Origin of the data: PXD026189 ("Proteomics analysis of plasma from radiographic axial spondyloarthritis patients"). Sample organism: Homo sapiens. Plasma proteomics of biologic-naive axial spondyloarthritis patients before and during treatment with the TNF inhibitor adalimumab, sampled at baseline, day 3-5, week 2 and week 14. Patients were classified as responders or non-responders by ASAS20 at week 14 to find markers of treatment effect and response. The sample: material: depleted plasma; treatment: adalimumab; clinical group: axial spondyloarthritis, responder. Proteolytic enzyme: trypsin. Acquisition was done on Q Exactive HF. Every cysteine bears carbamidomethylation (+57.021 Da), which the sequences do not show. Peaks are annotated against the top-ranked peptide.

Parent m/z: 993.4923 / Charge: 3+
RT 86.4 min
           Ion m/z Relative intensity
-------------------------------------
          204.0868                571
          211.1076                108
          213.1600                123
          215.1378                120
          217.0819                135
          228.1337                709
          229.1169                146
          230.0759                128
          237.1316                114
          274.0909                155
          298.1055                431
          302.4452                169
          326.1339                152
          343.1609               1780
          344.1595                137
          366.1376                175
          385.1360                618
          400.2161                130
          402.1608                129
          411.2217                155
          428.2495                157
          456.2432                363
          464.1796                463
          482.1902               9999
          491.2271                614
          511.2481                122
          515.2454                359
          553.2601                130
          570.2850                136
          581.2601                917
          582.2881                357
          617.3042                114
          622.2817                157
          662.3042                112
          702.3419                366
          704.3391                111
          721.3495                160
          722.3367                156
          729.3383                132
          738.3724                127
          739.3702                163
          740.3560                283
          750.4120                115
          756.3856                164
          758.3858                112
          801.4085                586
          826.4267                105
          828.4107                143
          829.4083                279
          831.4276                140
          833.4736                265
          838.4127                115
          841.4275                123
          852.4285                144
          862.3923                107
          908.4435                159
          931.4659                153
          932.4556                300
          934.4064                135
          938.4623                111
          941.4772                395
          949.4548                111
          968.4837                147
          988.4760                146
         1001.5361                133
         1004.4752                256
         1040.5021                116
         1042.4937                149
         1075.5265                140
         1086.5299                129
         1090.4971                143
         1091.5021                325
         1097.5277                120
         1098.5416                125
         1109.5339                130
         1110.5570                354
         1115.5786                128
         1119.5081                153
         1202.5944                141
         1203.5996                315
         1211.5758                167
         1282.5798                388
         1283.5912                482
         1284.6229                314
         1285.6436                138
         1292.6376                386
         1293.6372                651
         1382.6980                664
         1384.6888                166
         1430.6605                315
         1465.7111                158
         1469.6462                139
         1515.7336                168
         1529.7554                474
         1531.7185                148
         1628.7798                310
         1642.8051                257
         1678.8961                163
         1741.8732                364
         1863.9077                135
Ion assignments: none
Peptide call: no peptide assigned
Observed mass: 2977.455 Da